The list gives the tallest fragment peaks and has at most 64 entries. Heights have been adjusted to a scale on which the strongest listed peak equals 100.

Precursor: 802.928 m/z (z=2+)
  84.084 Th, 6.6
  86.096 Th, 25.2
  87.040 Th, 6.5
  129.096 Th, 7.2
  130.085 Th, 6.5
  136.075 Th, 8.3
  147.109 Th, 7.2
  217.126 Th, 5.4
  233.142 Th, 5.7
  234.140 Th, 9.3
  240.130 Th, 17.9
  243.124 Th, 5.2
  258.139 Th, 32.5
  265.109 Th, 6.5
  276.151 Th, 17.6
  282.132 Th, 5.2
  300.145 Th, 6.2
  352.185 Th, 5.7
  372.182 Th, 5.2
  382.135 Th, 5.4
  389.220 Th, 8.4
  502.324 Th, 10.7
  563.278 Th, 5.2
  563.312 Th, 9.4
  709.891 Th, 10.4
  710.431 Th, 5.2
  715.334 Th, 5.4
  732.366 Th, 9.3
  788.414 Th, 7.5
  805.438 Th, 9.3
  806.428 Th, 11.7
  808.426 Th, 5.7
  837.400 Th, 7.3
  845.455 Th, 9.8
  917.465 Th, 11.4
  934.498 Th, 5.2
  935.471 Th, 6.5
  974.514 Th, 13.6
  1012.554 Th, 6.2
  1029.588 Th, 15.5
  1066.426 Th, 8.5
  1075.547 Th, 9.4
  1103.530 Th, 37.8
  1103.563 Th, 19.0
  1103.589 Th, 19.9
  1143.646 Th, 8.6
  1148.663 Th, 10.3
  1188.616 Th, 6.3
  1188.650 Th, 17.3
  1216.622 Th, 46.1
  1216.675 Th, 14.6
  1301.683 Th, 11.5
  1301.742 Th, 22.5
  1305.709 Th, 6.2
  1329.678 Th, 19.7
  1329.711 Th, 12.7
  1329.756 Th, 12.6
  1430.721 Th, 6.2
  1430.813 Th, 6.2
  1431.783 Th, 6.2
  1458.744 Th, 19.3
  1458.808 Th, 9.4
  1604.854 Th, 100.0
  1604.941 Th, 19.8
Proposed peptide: ADIFERLEELIEK (99%)
Modifications: none
Molecular formula: C72H117N17O24
Precursor neutral mass: 1603.841 Da
Peak annotations:
- y2, 276.151
- y4, 502.324
- y8, 1029.588
- y10, 1305.709
- y11^2, 709.891
- b6, 732.366
- b7, 845.455
- b9, 1103.530
- b10, 1216.622
- b11, 1329.711
- b12, 1458.744
- y1-17, 130.085
- y8-17, 1012.554
- b6-17, 715.334
- a10, 1188.616
- p, 1604.854
- immonium L/I, 86.096

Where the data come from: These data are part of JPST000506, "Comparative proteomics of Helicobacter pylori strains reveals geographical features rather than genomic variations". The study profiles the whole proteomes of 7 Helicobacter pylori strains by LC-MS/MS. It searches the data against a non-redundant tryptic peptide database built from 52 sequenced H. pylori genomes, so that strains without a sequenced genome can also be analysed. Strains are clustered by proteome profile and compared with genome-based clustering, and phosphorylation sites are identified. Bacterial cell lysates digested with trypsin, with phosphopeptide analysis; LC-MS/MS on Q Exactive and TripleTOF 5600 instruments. Conditions of this sample: organism: Helicobacter pylori. Protein cleavage by trypsin.